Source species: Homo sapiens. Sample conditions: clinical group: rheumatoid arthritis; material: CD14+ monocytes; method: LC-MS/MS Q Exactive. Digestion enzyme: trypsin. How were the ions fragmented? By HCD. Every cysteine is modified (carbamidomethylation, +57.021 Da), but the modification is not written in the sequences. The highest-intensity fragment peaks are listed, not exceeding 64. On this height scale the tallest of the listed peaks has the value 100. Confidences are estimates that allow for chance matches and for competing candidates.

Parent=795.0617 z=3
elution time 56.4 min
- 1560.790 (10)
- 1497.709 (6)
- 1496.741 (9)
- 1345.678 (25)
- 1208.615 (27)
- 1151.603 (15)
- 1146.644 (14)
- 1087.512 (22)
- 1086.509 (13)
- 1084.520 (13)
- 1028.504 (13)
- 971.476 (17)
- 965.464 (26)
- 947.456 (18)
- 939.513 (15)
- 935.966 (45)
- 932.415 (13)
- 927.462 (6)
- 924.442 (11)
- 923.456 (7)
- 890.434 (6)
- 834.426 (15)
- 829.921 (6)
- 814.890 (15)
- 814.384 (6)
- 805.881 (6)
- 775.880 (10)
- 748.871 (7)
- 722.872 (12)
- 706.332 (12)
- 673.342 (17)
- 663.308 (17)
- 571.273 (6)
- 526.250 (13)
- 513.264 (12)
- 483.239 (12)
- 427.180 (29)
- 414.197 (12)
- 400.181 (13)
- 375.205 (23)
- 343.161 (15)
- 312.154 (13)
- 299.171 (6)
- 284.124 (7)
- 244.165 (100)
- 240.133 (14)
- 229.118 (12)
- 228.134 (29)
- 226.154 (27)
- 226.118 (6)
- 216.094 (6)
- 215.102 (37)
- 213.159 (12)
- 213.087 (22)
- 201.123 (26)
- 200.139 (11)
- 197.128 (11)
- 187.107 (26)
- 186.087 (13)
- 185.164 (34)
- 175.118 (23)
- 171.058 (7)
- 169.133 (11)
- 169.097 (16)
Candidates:
1) VDINAPDVDVHGPDWHLKMPK 0.99
Modifications: none
Calculated mass: 2382.1791 Da
Precursor mass error: -6.6 ppm
Protein: Neuroblast differentiation-associated protein AHNAK (AHNAK, Q09666)
Location: 3584-3604
Species: Homo sapiens
Precursor neutral mass: 2382.163 Da
Residues the ladder does not order: V1-D2, P6-D7, V8-D9, P13-D14, W15-K18, P20-K21
Peak annotations:
a2 187.11
b2 215.10
y2-H2O 226.15
y2 244.17
int(APD) 284.12
int(INA) 299.17
int(PDV) 312.15
int(DIN) 343.16
y3 375.21
int(DINA) 414.20
int(PDVD) 427.18
b5 513.26
int(PDVDV) 526.25
int(PDVDVH) 663.31
y11 2+ 673.34
y12 2+ 722.87
y14 2+ 829.92
y16-NH3 2+ 927.46
y16 2+ 935.97
y7 939.51
y17 2+ 971.48
y18 2+ 1028.50
y9 1151.60
y10 1208.62
y11 1345.68